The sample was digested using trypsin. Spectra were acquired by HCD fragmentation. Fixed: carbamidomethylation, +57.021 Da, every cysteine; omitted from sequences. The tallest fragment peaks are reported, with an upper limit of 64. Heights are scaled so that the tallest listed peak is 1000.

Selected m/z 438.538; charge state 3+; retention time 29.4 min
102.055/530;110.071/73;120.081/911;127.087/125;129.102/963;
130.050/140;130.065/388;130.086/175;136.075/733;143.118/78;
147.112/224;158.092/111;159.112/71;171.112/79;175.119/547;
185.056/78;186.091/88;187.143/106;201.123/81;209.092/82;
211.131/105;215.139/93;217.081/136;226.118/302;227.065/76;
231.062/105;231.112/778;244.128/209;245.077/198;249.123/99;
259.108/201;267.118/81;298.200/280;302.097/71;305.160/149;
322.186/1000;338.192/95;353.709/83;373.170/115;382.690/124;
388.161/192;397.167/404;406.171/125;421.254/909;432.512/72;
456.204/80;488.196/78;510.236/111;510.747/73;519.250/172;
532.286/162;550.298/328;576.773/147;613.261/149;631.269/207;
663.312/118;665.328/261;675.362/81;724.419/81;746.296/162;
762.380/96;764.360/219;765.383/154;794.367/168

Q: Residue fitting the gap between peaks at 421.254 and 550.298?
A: Delta = 129.044; match: glutamate (E) (residue mass 129.043).

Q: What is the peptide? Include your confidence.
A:
* EFDKEN[+0.9840]EVFR: secure, 99%

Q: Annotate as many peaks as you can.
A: 322.186 (y2); 120.081 (immonium F); 421.254 (y3); 175.119 (y1); 102.055 (a1); 550.298 (y4); 665.328 (y5); 244.128 (int DK); 631.269 (b5-H2O); 259.108 (b2-H2O); 245.077 (int EN[+0.9840]); 519.250 (y8++); 794.367 (y6); 532.286 (y4-H2O); 746.296 (b6-H2O); 305.160 (y2-NH3); 217.081 (int EN[+0.9840]-CO); 373.170 (int DKE); 158.092 (y1-NH3); 211.131 (y3++); 249.123 (a2); 488.196 (b8-NH3++); 227.065 (int EN[+0.9840]-H2O)

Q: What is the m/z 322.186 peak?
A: The ion observed at m/z 322.186 is y2. It represents the last 2 residues (FR), charge 1+.